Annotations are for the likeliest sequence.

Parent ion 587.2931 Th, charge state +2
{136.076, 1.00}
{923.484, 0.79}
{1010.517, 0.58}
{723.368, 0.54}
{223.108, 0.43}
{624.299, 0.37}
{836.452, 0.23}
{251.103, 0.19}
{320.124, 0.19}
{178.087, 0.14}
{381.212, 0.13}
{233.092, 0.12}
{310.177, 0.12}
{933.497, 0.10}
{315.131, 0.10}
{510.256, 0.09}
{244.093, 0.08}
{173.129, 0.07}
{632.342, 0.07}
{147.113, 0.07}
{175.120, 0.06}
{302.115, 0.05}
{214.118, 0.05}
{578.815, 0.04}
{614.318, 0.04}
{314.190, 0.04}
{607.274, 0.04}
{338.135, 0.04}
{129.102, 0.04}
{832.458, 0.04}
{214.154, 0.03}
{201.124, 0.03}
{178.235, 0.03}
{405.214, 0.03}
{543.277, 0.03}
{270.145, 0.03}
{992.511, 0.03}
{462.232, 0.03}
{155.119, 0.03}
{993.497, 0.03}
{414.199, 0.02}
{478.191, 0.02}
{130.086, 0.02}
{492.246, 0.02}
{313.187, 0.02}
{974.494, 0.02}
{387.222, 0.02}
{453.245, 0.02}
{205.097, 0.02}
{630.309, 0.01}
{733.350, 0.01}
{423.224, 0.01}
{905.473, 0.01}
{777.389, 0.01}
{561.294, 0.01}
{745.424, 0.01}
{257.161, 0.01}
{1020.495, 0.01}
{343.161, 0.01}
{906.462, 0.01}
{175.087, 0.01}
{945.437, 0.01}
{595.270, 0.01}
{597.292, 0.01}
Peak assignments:
| m/z | ion |
|---|---|
| 147.113 | y1 +K |
| 310.177 | y2 +Y |
| 381.212 | y3 +A |
| 510.256 | y4 +E |
| 624.299 | y5 +N |
| 723.368 | y6 +V |
| 836.452 | y7 +L |
| 923.484 | y8 +S |
| 1010.517 | y9 +S |
| 251.103 | b2 +YS |
| 338.135 | b3 +S |
| 129.102 | y1-H2O |
| 130.086 | y1-NH3 |
| 492.246 | y4-H2O |
| 607.274 | y5-NH3 |
| 905.473 | y8-H2O |
| 906.462 | y8-NH3 |
| 453.245 | y8-H2O++ |
| 992.511 | y9-H2O |
| 993.497 | y9-NH3 |
| 233.092 | b2-H2O |
| 320.124 | b3-H2O |
| 223.108 | a2 |
| 173.129 | internal SL-CO |
| 201.124 | internal SL |
| 214.118 | internal VN |
| 244.093 | internal NE |
| 315.131 | internal NEA |
| 343.161 | internal VNE |
| 387.222 | internal SSLV |
| 414.199 | internal VNEA |
| 478.191 | internal NEAY |
| 136.076 | Y immonium |
Proposed sequence: YSSLVNEAYK (99%)
PTMs: none; Calculated monoisotopic mass: 1172.5714 Da; Intensity explained: 84%; Cleavages seen: 9 of 9; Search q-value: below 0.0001; Neutral mass: 1172.572 Da; Order taken from the database: none

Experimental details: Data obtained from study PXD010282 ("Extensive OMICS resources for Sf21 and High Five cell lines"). The study's record names Spodoptera frugiperda and Trichoplusia ni. Recorded for this sample: strain: High Five; material: cells; extract: tryptic peptides, high pH reversed-phase prefractionated; method: MaxQuant Andromeda peak list, HCD FTMS. The proteins were cleaved with trypsin. Charge deconvolution was applied to those fragments whose charge was readable.